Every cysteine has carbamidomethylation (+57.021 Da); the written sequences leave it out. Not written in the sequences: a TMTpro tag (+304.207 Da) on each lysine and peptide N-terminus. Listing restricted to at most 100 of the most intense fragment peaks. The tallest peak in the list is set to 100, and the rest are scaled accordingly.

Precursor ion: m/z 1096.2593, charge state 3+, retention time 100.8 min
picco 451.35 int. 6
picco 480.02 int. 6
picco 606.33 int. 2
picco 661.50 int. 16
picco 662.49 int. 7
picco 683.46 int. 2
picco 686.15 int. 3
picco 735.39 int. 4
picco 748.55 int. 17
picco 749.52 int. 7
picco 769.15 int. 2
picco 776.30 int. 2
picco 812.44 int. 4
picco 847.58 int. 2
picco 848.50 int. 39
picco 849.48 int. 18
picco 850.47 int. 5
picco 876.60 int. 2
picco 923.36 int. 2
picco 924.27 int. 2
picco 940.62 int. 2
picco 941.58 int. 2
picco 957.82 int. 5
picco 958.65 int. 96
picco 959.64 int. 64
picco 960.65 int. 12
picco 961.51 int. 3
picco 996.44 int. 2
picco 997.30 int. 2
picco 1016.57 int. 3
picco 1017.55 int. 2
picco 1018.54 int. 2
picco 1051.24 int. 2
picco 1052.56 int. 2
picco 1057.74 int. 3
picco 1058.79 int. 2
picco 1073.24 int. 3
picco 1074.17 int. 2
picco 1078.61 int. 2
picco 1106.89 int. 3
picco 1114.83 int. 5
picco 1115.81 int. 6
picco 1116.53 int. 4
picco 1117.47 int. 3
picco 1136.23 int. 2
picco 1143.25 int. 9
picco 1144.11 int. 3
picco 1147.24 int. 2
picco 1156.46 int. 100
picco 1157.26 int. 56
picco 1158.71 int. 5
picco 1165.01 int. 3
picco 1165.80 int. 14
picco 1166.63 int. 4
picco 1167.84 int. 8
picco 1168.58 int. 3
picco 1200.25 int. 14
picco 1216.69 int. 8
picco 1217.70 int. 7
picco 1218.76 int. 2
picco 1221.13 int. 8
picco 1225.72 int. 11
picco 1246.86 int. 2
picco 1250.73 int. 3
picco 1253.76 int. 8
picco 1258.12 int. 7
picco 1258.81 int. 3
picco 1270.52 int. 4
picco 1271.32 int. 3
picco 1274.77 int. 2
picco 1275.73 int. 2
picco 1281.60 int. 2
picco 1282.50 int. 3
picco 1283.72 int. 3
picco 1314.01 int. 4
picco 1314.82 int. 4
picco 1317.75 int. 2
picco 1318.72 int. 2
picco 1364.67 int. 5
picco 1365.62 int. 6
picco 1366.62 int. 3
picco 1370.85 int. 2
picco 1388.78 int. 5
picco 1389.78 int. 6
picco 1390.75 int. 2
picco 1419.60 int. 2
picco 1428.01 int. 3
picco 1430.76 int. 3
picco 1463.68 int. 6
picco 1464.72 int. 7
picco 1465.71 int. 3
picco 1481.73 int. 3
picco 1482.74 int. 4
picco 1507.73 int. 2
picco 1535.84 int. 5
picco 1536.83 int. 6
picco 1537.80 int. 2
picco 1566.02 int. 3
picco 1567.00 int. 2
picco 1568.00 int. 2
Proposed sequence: SDVEIPATVTAFSFEDDTVPLSPLK - almost certain, 99%
PTMs: only the fixed ones
Bonds covered: 13 of 24
Protein: Gamma-adducin (ADD3, Q9UEY8)
Precursor neutral mass: 3285.756 Da
Labelled peaks: 451.35 = y1; 606.33 = b3; 661.50 = y3; 662.49 = y3 13C; 735.39 = b4; 748.55 = y4; 749.52 = y4 13C; 848.50 = b5; 849.48 = b5 13C; 940.62 = y6-H2O; 958.65 = y6; 959.64 = y6 13C; 1016.57 = b7; 1017.55 = b7 13C; 1057.74 = y7; 1058.79 = y7 13C; 1156.46 = b19-H2O 2+; 1158.71 = y8; 1216.69 = b9; 1217.70 = b9 13C; 1317.75 = b10; 1318.72 = b10 13C; 1535.84 = b12; 1536.83 = b12 13C

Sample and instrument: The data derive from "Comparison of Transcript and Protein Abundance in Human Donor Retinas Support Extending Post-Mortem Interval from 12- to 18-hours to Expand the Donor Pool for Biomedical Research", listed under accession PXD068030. Organism(s): Homo sapiens. Sample details: material: retina (macular punch inferior to fovea); mixed in multiplex: post-mortem interval 12 h and 18 h, 7 donors; fraction: high pH fraction 27% acetonitrile. For digestion, trypsin was used. How were the spectra acquired? On Orbitrap Eclipse, using CID. Fragment tolerance: 0.5 m/z.